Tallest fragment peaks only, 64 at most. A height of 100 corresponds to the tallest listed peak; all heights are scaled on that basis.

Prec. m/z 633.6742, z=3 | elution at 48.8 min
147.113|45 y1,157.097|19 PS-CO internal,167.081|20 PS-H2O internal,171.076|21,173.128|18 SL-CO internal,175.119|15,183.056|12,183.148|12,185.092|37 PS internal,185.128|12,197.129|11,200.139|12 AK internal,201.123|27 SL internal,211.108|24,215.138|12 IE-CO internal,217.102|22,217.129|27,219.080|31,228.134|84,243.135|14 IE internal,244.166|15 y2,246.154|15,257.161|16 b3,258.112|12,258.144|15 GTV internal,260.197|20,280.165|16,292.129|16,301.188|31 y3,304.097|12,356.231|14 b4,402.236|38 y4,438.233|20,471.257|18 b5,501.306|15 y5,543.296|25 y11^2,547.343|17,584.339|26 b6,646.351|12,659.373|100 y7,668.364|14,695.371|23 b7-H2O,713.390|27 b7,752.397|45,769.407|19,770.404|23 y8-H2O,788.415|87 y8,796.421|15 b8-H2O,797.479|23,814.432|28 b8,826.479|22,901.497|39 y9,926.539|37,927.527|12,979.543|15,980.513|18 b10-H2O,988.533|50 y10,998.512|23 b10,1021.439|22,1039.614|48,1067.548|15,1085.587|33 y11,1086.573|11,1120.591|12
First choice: GAKVDIETPSLEGTVTGPK
Match probability: 99%
Runners-up: none
Mods: none; Molecular formula: C82H139N21O30; Monoisotopic mass: 1897.9997 Da; Precursor mass error: +0.6 ppm; Intensity explained: 56%; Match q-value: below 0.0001

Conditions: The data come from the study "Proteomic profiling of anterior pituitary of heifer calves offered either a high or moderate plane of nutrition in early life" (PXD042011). Sampled organism(s): Bos taurus. Experimental condition: material: anterior pituitary; time: 21 weeks of age. Digestion: trypsin. Recorded with HCD fragmentation (instrument: Q Exactive HF).